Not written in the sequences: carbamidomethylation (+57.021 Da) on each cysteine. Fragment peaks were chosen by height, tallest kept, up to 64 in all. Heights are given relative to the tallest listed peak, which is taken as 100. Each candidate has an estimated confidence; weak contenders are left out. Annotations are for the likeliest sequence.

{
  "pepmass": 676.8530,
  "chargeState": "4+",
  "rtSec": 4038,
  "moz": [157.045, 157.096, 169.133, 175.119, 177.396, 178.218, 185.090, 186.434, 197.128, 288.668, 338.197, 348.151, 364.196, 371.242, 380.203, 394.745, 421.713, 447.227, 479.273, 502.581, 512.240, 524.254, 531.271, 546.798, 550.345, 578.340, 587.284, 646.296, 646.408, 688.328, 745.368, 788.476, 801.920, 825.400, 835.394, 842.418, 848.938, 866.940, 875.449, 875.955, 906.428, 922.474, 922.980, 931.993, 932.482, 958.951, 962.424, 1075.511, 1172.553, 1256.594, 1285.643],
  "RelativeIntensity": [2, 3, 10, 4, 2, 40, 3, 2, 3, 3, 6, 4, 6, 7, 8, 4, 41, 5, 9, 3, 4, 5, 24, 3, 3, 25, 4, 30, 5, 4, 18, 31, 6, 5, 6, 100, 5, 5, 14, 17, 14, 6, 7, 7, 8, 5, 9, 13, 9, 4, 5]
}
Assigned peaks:
| m/z | ion |
|---|---|
| 175.119 | y(1)+ |
| 371.242 | y(3)+ |
| 531.271 | y(4)+ |
| 646.296 | y(5)+ |
| 745.368 | y(6)+ |
| 842.418 | y(7)+ |
| 421.713 | y(7)++ |
| 958.951 | y(16)++ |
| 380.203 | b(2)+ |
| 479.273 | b(3)+ |
| 578.340 | b(4)+ |
| 338.197 | b(5)++ |
| 788.476 | b(6)+ |
| 394.745 | b(6)++ |
| 801.920 | b(13)++ |
| 875.449 | b(14)++ |
| 931.993 | b(15)++ |
| 825.400 | y(7)-NH3+ |
| 866.940 | b(14)-NH3++ |
| 922.980 | b(15)-H2O++ |
| 550.345 | a(4)+ |
| 169.133 | internal VP-CO |
| 197.128 | internal VP |
| 875.955 | b(14)++ isotope |
Interpretation: K[GG]HVVPLPDGK[GG]STDFLPVDCPVR, probability 85%
Molecular formula: C119H190N34O36S
Monoisotopic mass: 2703.3803 Da
Precursor error: +1.0 ppm
Explained intensity: 69%
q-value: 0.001
Protein: E3 ubiquitin-protein ligase RNF213 (RNF213, Q63HN8)
Protein positions: 596-617
Organism: Homo sapiens
Order not shown by the fragments: K1-H2, P7-D13, P20-V21

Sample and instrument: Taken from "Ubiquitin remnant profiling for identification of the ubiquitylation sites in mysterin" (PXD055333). This sample is of Homo sapiens origin. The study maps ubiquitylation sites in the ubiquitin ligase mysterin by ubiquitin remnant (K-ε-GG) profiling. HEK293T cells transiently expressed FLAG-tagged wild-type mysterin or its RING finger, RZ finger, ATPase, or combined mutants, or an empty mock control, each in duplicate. Sample details: strain: HEK293T; material: cells; genotype: mysterin RING finger and ATPase mutant (H4014N/K2426A/K2775A) overexpression; extract: K-ε-GG ubiquitin remnant peptide enrichment. Digested with trypsin. The measurements used Orbitrap Fusion Lumos as the mass spectrometer and HCD for fragmentation.